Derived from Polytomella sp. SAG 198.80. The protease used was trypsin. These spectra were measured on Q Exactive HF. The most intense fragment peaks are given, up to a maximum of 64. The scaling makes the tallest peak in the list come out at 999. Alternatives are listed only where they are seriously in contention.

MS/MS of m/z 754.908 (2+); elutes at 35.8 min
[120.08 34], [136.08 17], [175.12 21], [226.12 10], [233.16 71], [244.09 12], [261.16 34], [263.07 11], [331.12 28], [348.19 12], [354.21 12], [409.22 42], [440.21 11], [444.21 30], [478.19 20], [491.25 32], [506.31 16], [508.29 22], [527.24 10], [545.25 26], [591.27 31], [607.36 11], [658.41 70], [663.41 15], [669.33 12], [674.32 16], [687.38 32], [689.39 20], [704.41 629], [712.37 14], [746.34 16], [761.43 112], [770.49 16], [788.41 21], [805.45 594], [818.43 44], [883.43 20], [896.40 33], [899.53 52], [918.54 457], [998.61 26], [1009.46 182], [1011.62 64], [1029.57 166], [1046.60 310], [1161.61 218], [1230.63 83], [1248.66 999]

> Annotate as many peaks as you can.
120.08 immonium F, 136.08 immonium Y, 175.12 y1, 233.16 a2, 244.09 int DQ, 261.16 b2, 331.12 int SDQ, 348.19 b3, 409.22 y3, 444.21 int SDQL, 478.19 int FSDQ, 508.29 y4, 591.27 b5, 607.36 y5, 687.38 y6-NH3, 704.41 y6, 805.45 y7, 918.54 y8, 1029.57 y9-NH3, 1046.60 y9, 1248.66 y11

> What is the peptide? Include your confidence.
IFSDQLTPVVAYR
Estimated confidence: 0.99

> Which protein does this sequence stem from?
anthranilate synthase (PPAR00522_LOCUS17232, A0A7S0YMU6, Polytomella parva), residues 99 to 111; it is shared, with other genes numbering 1.